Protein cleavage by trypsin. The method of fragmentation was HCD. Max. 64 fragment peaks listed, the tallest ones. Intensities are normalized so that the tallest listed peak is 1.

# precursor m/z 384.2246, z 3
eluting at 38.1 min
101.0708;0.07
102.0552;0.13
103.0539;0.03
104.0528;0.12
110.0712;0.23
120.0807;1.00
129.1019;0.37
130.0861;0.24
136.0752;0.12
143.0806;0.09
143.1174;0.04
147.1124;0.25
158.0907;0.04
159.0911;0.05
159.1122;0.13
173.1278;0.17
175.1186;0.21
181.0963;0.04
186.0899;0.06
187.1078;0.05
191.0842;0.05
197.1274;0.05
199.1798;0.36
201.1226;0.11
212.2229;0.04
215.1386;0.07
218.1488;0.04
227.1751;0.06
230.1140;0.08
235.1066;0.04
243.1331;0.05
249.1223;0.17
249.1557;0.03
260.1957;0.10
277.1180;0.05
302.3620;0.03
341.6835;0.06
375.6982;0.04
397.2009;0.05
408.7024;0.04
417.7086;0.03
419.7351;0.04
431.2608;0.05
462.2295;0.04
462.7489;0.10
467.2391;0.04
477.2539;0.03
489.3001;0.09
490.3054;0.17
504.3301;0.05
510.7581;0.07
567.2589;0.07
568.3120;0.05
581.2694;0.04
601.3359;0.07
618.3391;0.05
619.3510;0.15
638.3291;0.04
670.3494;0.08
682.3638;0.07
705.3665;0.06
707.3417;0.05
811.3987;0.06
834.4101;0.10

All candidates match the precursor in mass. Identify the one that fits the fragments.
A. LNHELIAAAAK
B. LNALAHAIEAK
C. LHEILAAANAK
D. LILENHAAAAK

D - LILENHAAAAK. In terms of matched b and y ions, the counts are 3 for A, 2 for B, 2 for C and 9 for D.

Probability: 0.99
Annotated peaks: 147.1124 -> y1; 218.1488 -> y2; 431.2608 -> y5; 568.3120 -> y6; 682.3638 -> y7; 341.6835 -> y7++; 811.3987 -> y8; 462.7489 -> y9++; 227.1751 -> b2; 129.1019 -> y1-H2O; 130.0861 -> y1-NH3; 201.1226 -> y2-NH3; 397.2009 -> y8-H2O++; 199.1798 -> a2; 102.0552 -> imm(E); 110.0712 -> imm(H)